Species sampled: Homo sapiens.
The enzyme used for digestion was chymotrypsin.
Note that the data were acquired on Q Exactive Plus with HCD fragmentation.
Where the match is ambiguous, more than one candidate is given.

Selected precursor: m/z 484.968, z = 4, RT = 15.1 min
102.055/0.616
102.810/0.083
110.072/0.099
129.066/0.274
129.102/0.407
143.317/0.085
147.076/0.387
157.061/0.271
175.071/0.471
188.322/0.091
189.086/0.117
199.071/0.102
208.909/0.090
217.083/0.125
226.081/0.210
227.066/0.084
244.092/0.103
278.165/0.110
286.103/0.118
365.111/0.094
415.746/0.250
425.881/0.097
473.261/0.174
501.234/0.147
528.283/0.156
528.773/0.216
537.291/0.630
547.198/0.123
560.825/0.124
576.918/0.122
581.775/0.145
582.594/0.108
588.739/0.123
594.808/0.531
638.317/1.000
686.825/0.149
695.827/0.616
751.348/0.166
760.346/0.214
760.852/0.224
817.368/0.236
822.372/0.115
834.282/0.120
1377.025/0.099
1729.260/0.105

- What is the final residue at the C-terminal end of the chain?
  L/I, that is, leucine or isoleucine.

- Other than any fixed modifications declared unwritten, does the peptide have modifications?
  No.

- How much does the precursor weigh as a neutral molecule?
  Taking the proton mass 1.00728 off the m/z and then multiplying by 4 gives 1935.843 Da.

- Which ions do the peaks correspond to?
  638.32 y10^2
537.29 y8^2
695.83 y11^2
102.06 E immonium
594.81 y9^2
175.07 b2
147.08 a2
157.06 b2-H2O
415.75 y6^2
817.37 y13^2
760.85 y12^2 isotope
528.77 y8-NH3^2
760.35 y12^2
226.08 internal-EN-H2O
473.26 y7^2
751.35 y12-H2O^2
528.28 y8-H2O^2
686.83 y11-H2O^2
217.08 internal-SE
547.20 b5
286.10 b3-H2O
189.09 internal-SE-CO
244.09 internal-EN
199.07 internal-SE-H2O
425.88 y10^3

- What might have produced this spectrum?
  SSENEDSDQDREERKL - very high